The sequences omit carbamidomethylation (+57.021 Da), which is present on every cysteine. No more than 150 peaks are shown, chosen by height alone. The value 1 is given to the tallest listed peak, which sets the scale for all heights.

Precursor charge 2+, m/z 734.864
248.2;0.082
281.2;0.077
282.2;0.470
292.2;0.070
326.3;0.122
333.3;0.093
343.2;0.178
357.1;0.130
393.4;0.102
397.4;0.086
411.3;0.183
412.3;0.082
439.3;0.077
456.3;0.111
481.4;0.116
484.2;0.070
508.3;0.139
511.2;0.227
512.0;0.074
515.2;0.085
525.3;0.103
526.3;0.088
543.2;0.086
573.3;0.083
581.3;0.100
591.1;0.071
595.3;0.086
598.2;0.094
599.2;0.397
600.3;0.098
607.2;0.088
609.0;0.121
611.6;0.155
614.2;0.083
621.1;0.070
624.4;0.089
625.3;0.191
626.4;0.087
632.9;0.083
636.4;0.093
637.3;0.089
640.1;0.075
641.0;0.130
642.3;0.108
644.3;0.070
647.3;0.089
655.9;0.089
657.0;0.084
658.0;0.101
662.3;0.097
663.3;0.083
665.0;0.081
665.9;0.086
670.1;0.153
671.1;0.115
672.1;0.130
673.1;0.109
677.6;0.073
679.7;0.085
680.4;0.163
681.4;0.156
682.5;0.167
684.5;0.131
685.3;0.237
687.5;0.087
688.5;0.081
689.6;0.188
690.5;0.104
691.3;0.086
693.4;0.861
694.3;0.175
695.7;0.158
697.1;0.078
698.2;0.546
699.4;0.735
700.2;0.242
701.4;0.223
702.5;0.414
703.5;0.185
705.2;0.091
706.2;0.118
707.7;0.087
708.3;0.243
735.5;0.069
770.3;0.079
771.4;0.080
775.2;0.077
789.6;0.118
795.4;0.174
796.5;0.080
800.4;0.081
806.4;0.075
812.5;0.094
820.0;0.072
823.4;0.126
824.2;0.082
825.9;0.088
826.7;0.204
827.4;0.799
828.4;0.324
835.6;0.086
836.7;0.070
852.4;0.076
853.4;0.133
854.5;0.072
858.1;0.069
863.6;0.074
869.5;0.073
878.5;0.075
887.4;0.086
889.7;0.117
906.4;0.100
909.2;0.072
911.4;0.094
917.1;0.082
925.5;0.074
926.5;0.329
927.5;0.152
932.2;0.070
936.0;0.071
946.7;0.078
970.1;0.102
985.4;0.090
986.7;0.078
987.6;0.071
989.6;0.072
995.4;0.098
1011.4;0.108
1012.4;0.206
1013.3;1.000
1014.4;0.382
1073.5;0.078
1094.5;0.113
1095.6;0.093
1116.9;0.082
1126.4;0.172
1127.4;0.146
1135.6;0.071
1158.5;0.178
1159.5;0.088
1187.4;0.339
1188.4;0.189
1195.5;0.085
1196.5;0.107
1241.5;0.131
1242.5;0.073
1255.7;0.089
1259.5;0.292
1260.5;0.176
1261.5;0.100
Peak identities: y2 (282.2); b3 (343.2); b4-NH3 (439.3); b4 (456.3); y4 (484.2); b5-H2O (525.3); b5 (543.2); y5-H2O (581.3); y5 (599.2); y5 isotope (600.3); b6-NH3 (625.3); b6-NH3 isotope (626.4); b6 (642.3); y6 (698.2); b7 (771.4); y7 (827.4); y7 isotope (828.4); b8-H2O (852.4); b8-NH3 (853.4); b8-NH3 isotope (854.5); y8 (926.5); y8 isotope (927.5); b9 (985.4); y9 (1013.3); y9 isotope (1014.4); y10 (1126.4); y10 isotope (1127.4); b11 (1187.4); b11 isotope (1188.4); y11 (1255.7)
Peptide candidates:
* VNEISVEVDSDPR[Label:13C(6)15N(4)] (confidence 99%)
Modifications: a heavy SILAC label on R13
Molecular formula: C54[13C]6H99N13[15N]4O25
Calculated monoisotopic mass: 1467.7081 Da
Matched intensity: 32%
Cleavages seen: 9 of 12
Organism: Homo sapiens
Residues whose order the peaks leave open: V1-N2, S10-D11, P12-R13

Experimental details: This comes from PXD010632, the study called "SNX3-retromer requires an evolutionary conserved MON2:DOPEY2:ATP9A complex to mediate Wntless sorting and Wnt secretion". Taxonomy: Homo sapiens. Experimental condition: strain: RPE-1; material: cell lysate; extract: GFP nanotrap immunoprecipitation; silac channels: GFP (light), GFP-SNX3 (medium), GFP-SNX12 (heavy). Peptides were generated by digestion with trypsin. The fragmentation method was CID, and the measurements were made on LTQ Orbitrap Velos. Low-resolution MS/MS; allow 0.5 m/z on fragment masses.